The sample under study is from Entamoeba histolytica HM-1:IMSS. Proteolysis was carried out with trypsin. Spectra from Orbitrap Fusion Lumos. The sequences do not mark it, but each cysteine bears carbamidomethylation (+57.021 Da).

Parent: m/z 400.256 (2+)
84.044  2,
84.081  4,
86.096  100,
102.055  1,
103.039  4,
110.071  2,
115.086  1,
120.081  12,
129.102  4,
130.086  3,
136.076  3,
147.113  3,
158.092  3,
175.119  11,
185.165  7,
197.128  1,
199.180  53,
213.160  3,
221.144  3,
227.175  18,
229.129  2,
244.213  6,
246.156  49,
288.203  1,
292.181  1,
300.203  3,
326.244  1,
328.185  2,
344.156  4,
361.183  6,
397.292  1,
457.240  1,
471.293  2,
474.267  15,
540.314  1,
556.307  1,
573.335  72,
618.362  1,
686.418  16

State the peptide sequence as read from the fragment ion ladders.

The neutral mass is 798.497 Da for the 2+ precursor at m/z 400.256.

The y ladder begins at 19.018 (water plus a proton) and is read from the C-terminus:
y1 175.119: +156.101 = R
y2 246.156: +71.037 = A
y3 361.183: +115.027 = D
y4 474.267: +113.084 = L/I
y5 573.335: +99.068 = V
y6 686.418: +113.083 = L/I
From the final y ion to the full peptide (MH+): 113.09 = L/I

b series read N-terminus first; origin at a proton (1.007):
b2 227.175: +226.168 = tentatively L/I + L/I
b3 326.244: +99.069 = V

The matched peptide is IIVIDAR, calculated mass 798.496 Da. Caveat: nothing in these steps tells L from I.

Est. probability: 99%
Fragment ions: y1 = 175.119; y2 = 246.156; y3 = 361.183; y4 = 474.267; y5 = 573.335; y6 = 686.418; b2 = 227.175; b3 = 326.244; y1-NH3 = 158.092; y2-NH3 = 229.129; y3-NH3 = 344.156; y4-NH3 = 457.240; y5-NH3 = 556.307; a2 = 199.180; IV-CO internal = 185.165; IV internal = 213.160; VID internal = 328.185; immonium L/I = 86.096